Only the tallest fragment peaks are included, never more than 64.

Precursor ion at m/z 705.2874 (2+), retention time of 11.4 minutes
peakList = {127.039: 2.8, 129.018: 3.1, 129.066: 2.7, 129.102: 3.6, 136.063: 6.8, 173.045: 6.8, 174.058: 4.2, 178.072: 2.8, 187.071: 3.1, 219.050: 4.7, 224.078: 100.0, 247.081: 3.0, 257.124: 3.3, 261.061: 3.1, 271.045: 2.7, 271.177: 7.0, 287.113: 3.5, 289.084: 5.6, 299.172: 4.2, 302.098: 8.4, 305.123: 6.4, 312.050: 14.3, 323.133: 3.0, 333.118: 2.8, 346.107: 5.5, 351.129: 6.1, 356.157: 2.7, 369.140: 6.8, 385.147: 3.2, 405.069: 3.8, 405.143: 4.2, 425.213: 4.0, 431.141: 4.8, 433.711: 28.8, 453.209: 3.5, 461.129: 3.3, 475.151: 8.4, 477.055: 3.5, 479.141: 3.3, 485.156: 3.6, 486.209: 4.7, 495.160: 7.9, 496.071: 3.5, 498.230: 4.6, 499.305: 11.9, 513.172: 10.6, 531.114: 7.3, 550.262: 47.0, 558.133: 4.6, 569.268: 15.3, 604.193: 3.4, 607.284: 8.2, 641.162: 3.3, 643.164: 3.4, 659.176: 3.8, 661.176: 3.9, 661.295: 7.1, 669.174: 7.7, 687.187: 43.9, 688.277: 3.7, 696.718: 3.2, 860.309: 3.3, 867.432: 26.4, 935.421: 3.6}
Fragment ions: 550.262: y5+, 475.151: b4+, 661.295: y6-NH3+, 289.084: b2+, 346.107: b3+, 174.058: b1+, 935.421: y8+, 453.209: y4+, 604.193: b5+, 860.309: b7+, 356.157: y3+
Call: [Acetyl]-MDGEEQQPPHEA
Confidence in the match: 99%
Modifications: acetylation on the N-terminus; Theoretical neutral mass: 1408.5565 Da; Error: +2.7 ppm; Share of listed intensity explained: 17%; Bonds covered: 8 of 11; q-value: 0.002; From protein: TraB domain-containing protein (TRABD, Q9H4I3); Taxon: Homo sapiens; Neutral mass: 1408.560 Da; Residues whose order the peaks leave open: H10-A12

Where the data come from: This one is from Homo sapiens. Experimental condition: strain: A375; material: melanoma cells; extract: MHC class I immunopeptides (mild acid elution); method: Orbitrap Astral, data dependent acquisition. A protease was not used on the sample before the peptides were measured. Ion dissociation was performed by HCD.